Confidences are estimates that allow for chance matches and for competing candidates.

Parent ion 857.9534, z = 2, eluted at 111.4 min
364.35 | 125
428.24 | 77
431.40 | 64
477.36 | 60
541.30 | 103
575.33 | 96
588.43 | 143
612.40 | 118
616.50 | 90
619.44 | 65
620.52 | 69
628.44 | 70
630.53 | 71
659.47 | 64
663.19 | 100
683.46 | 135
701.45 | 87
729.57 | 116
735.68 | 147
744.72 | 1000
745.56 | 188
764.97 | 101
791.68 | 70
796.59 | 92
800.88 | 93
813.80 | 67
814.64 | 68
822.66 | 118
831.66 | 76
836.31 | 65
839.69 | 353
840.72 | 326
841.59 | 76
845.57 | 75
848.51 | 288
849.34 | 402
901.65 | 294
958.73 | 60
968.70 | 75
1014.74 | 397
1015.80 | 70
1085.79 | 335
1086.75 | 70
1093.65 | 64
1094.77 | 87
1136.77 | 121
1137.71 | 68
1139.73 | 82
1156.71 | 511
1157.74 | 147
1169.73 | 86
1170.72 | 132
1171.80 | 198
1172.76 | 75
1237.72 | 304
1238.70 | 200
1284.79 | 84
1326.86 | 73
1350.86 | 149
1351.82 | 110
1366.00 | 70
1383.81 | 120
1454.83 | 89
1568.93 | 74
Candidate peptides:
* SVSDGIAALD(cam)LNAVANK	90%
Mods: carbamidomethylation on D10
Elemental formula: C72H123N21O27
Precursor error: +1.5 ppm
Source protein: Apolipoprotein B-100 (APOB, P04114)
Residues: 3830-3846
Organism: Homo sapiens
Measured neutral mass: 1713.892 Da
Annotated peaks: b5-18 = 428.24 | y4 = 431.40 | b6-18 = 541.30 | b7-18 = 612.40 | y6 = 616.50 | b7 = 630.53 | b8-18 = 683.46 | b8 = 701.45 | y7 = 729.57 | y15^2 = 764.97 | b9-18 = 796.59 | p-18^2 = 849.34 | y8 = 901.65 | b10-18 = 968.70 | y9 = 1014.74 | y9 M+1 = 1015.80 | y10 = 1085.79 | y10 M+1 = 1086.75 | y11-17 = 1139.73 | y11 = 1156.71 | y11 M+1 = 1157.74 | b13 = 1284.79 | y13 = 1326.86 | b14 = 1383.81 | b15 = 1454.83 | b16 = 1568.93

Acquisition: The sample is from Homo sapiens. Conditions of this sample: material: carotid atherosclerotic plaque tissue; clinical group: carotid atherosclerosis; method: SDS-PAGE in-gel tryptic digest, label-free LC-MS/MS; fraction: gel band 1. Protease for the digest: trypsin. Fragmentation: CID. Fragment m/z values are accurate only to about 0.5.